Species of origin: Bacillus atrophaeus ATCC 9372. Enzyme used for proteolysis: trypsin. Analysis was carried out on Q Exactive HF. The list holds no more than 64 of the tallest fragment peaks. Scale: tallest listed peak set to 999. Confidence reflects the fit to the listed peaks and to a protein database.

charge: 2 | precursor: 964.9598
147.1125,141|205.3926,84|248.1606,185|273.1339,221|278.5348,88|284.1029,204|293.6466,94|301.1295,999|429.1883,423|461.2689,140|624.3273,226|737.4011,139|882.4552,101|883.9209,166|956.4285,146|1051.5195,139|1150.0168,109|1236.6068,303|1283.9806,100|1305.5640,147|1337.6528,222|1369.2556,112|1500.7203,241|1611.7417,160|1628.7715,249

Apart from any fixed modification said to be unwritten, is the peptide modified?
No reportable modification.

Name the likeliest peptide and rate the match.
YHQYTGQENALYNVTK 0.99

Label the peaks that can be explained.
y1 147.1125; y2 248.1606; a2 273.1339; b2 301.1295; b3 429.1883; y4 461.2689; y5 624.3273; y6 737.4011; p-NH3++ 956.4285; y9 1051.5195; y11 1236.6068; b11 1305.5640; y12 1337.6528; y13 1500.7203; y14-NH3 1611.7417; y14 1628.7715

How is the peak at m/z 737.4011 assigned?
At m/z 737.4011 the ion is y6, which denotes the last 6 residues (LYNVTK), charge 1+.